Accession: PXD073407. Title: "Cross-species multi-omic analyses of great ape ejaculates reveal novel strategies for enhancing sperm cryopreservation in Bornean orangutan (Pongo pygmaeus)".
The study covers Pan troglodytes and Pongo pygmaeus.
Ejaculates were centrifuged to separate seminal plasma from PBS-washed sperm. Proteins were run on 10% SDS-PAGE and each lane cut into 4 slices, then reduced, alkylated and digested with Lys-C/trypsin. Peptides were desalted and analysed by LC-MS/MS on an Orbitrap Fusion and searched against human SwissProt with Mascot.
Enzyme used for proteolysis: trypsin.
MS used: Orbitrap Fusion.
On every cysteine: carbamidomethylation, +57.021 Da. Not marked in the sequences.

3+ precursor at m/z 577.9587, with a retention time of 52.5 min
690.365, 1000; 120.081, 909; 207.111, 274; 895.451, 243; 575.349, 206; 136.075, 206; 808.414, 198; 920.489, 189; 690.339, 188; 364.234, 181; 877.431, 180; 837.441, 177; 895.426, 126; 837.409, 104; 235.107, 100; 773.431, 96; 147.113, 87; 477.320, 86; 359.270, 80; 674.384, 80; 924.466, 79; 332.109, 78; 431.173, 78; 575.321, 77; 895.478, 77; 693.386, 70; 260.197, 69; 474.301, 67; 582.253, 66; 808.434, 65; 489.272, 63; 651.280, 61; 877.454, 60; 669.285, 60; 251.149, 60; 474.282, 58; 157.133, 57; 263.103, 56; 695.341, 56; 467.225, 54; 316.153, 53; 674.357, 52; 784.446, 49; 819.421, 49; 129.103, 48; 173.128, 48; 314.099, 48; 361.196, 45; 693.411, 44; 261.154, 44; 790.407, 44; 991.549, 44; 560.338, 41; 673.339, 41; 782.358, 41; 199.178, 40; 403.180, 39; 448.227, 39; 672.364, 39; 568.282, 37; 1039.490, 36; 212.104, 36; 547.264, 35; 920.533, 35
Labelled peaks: no ion series assigned
Call: unknown
Neutral mass: 1730.854 Da